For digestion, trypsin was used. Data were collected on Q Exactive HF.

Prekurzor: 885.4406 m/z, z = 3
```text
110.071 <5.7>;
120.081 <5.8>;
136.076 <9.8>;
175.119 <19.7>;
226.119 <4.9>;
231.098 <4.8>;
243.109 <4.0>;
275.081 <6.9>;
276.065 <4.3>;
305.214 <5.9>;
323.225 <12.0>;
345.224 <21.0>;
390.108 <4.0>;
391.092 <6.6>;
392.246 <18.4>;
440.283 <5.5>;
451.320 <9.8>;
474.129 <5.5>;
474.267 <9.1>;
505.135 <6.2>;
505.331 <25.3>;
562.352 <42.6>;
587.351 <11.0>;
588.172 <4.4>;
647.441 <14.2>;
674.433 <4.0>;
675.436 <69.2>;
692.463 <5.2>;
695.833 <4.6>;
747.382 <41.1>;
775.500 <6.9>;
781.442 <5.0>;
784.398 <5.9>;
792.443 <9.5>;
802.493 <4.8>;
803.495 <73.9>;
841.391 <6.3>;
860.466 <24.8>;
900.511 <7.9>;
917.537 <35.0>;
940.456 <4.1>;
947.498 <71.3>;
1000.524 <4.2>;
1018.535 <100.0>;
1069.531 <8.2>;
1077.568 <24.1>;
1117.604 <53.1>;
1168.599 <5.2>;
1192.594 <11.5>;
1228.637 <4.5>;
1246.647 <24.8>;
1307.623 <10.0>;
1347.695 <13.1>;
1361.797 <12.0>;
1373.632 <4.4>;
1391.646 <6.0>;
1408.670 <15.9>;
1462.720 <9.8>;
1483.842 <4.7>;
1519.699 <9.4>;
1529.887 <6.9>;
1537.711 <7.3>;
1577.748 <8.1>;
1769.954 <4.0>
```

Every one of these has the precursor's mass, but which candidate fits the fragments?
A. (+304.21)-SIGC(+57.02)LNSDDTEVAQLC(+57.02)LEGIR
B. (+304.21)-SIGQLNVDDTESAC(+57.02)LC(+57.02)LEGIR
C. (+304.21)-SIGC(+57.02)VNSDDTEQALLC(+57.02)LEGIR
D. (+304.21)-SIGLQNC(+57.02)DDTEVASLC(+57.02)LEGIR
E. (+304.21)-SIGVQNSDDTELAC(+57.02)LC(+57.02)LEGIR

(D)

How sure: 0.99
Ions assigned: 1018.54 is y9, 803.50 is b5, 947.50 is y8, 675.44 is b4, 1117.60 is y10, 562.35 is b3, 747.38 is y6, 917.54 is b6, 505.33 is b2, 860.47 is y7, 1246.65 is y11, 1077.57 is b7, 345.22 is y3, 175.12 is y1, 392.25 is b1, 1408.67 is b10, 647.44 is a4, 1347.70 is y12, 1192.59 is b8, 587.35 is y5, 1307.62 is b9, 1462.72 is y13, 1519.70 is b11-H2O, 474.27 is y4, 1577.75 is y14, 900.51 is b6-NH3, 1537.71 is b11, 275.08 is internal NC(+57.02), 775.50 is a5, 391.09 is internal C(+57.02)DD, 505.14 is internal NC(+57.02)DD, 1391.65 is b10-NH3, 305.21 is intact tag, 231.10 is internal TE, 1228.64 is y11-H2O, 276.07 is internal C(+57.02)D, 1000.52 is y9-H2O, 390.11 is internal NC(+57.02)D, 243.11 is internal QN